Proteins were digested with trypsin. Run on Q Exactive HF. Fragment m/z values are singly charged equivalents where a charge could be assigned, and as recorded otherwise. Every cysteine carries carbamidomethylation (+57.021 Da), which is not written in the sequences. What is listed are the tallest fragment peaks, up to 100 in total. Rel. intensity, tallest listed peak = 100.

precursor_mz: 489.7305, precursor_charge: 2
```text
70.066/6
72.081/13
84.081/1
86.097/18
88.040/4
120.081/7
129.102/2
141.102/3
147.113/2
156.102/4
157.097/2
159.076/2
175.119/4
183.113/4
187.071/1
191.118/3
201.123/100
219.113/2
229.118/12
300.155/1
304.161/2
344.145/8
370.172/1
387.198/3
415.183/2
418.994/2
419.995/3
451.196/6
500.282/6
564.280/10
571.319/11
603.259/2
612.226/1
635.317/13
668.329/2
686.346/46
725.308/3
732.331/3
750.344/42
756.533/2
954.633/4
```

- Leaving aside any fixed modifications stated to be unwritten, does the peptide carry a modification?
  Yes - oxidation on M6.

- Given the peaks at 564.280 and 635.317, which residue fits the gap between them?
  The spacing of 71.037 matches alanine (A), whose residue mass is 71.037.

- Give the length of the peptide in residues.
  It has 8 residues.

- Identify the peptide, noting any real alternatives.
  DIDALM(ox)ER
Reliability: 0.99

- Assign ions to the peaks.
  201.123: a(2)
686.346: y(6)-CH4SO
750.344: y(6)
86.097: imm(L/I)
635.317: y(5)
229.118: b(2)
571.319: y(5)-CH4SO
564.280: y(4)
344.145: b(3)
451.196: y(3)
500.282: y(4)-CH4SO
175.119: y(1)
88.040: a(1)
387.198: y(3)-CH4SO
732.331: y(6)-H2O
304.161: y(2)
159.076: int. DA-CO
415.183: b(4)
300.155: int. IDA
187.071: int. DA